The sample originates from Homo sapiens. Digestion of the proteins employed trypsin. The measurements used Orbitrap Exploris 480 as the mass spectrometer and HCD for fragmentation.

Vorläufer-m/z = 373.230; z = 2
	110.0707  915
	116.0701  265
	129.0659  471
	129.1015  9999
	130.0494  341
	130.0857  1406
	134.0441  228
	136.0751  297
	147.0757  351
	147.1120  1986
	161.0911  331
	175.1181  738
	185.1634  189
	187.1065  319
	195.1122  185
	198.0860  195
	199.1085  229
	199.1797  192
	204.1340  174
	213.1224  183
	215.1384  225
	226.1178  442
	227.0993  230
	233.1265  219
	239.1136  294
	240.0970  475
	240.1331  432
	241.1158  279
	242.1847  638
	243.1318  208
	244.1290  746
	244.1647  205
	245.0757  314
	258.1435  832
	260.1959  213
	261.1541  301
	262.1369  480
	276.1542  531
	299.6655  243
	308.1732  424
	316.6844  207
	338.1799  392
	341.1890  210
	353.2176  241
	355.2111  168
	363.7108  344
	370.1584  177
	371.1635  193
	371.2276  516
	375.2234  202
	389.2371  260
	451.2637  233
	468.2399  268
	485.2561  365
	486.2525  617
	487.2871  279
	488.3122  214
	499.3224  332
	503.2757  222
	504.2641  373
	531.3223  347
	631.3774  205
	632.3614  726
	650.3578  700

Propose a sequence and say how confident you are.
1. KEVKGGK: 90%

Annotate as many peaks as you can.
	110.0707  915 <n/a>
	116.0701  265 <n/a>
	129.0659  471 <n/a>
	129.1015  9999 <y1-H2O>
	130.0494  341 <n/a>
	130.0857  1406 <y1-NH3>
	134.0441  228 <n/a>
	136.0751  297 <n/a>
	147.0757  351 <n/a>
	147.1120  1986 <y1>
	161.0911  331 <n/a>
	175.1181  738 <n/a>
	185.1634  189 <n/a>
	187.1065  319 <y2-NH3>
	195.1122  185 <n/a>
	198.0860  195 <n/a>
	199.1085  229 <n/a>
	199.1797  192 <n/a>
	204.1340  174 <y2>
	213.1224  183 <n/a>
	215.1384  225 <n/a>
	226.1178  442 <n/a>
	227.0993  230 <n/a>
	233.1265  219 <n/a>
	239.1136  294 <n/a>
	240.0970  475 <n/a>
	240.1331  432 <b2-H2O>
	241.1158  279 <b2-NH3>
	242.1847  638 <n/a>
	243.1318  208 <n/a>
	244.1290  746 <y3-NH3>
	244.1647  205 <n/a>
	245.0757  314 <n/a>
	258.1435  832 <b2>
	260.1959  213 <n/a>
	261.1541  301 <y3>
	262.1369  480 <n/a>
	276.1542  531 <n/a>
	299.6655  243 <n/a>
	308.1732  424 <n/a>
	316.6844  207 <n/a>
	338.1799  392 <n/a>
	341.1890  210 <n/a>
	353.2176  241 <n/a>
	355.2111  168 <n/a>
	363.7108  344 <n/a>
	370.1584  177 <n/a>
	371.1635  193 <n/a>
	371.2276  516 <n/a>
	375.2234  202 <n/a>
	389.2371  260 <n/a>
	451.2637  233 <n/a>
	468.2399  268 <n/a>
	485.2561  365 <n/a>
	486.2525  617 <n/a>
	487.2871  279 <n/a>
	488.3122  214 <y5>
	499.3224  332 <n/a>
	503.2757  222 <n/a>
	504.2641  373 <n/a>
	531.3223  347 <n/a>
	631.3774  205 <n/a>
	632.3614  726 <n/a>
	650.3578  700 <n/a>

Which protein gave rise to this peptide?
Triadin (TRDN, Q13061), residues 220 to 226.

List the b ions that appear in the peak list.
b2.